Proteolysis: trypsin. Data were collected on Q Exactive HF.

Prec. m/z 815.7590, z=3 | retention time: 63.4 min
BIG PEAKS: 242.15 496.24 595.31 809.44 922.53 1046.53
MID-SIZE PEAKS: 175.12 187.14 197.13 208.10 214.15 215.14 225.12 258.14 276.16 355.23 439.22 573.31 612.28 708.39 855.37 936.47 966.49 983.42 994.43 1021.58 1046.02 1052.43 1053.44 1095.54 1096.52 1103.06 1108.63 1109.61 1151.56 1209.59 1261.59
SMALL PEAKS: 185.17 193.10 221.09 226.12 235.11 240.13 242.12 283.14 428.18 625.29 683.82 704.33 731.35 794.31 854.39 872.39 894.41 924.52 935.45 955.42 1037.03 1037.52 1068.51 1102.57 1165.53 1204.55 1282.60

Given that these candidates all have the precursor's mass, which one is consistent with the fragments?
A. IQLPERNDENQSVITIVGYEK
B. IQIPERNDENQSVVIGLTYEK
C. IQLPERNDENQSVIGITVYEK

Option A: IQLPERNDENQSVITIVGYEK. Count of matched b and y ions: 15 for A, 12 for B and 13 for C.

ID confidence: firm, 99%
Assignments: {"y2": 276.16, "y3": 439.22, "y4": 496.24, "y5": 595.31, "y6": 708.39, "y7": 809.44, "y8": 922.53, "y10": 1108.63, "y18^2": 1046.02, "y19^2": 1102.57, "b2": 242.15, "b3": 355.23, "b8": 966.49, "b9": 1095.54, "b10": 1209.59, "y2-H2O": 258.14, "y18-NH3^2": 1037.52, "b2-NH3": 225.12, "b12-NH3^2": 704.33, "a2": 214.15, "int IT-CO": 187.14, "int GY-CO": 193.10, "int IT-H2O": 197.13, "int IT": 215.14, "int GY": 221.09, "int PERND": 612.28, "y18^2 M+1": 1046.53}
Probable co-eluting peptide: SEHSLASSLSSVGPITVAADC(+57.02)SDR/3 at m/z 816.05, with y1 175.12, b6 625.29, y7 794.31, y9 994.43, y12 1261.59